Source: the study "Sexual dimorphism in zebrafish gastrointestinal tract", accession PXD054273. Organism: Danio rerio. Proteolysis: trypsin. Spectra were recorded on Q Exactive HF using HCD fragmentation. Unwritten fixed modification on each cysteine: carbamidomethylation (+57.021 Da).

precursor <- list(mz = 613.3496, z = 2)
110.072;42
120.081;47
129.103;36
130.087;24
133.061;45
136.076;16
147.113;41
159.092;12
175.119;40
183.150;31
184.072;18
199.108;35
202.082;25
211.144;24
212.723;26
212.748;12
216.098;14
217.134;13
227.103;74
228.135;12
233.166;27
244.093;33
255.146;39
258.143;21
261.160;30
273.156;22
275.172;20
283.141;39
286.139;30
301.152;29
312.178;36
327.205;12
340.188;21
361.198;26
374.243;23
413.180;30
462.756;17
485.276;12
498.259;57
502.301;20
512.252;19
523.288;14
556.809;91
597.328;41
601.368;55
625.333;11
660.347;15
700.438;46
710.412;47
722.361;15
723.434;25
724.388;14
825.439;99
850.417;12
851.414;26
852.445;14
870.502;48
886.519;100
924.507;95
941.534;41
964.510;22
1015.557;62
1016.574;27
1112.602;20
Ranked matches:
- LPEWVVQVQK (confidence 0.99)
Mods: none; Elemental formula: C58H92N14O15; Theoretical neutral mass: 1224.6867 Da; Matched intensity: 35%; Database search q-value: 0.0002; Species: Danio rerio
Peak identities: {"y1-H2O": 129.103, "y1-NH3": 130.087, "y1": 147.113, "imm(W)": 159.092, "a2": 183.150, "b2": 211.144, "y2-NH3": 258.143, "y2": 275.172, "VVQ internal": 327.205, "b3": 340.188, "y3": 374.243, "PEW internal": 413.180, "y4-NH3": 485.276, "y4": 502.301, "PEWV internal": 512.252, "y9²⁺": 556.809, "y5": 601.368, "b5": 625.333, "y6": 700.438, "y7": 886.519, "y8": 1015.557, "y9": 1112.602}
Another precursor seems to contribute: GGSVVDLVHWR, charge 2, m/z 612.83; its peaks: y1 175.119, b3 202.082, b4 301.152, y2 361.198, y3 498.259, y4 597.328, y5 710.412, y6 825.439, y7 924.507